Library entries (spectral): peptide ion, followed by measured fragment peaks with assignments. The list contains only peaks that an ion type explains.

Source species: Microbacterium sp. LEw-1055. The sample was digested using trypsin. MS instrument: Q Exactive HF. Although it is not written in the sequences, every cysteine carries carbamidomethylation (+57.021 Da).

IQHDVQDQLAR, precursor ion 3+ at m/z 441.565
101.071 : 29 (Q immonium)
110.072 : 78 (H immonium)
158.091 : 23 (y1-NH3)
175.119 : 100 (y1)
246.157 : 64 (y2)
253.094 : 28 (int. HD)
359.241 : 29 (y3)
487.296 : 20 (y4)
494.234 : 26 (b4)
Certainty: near certain, 99%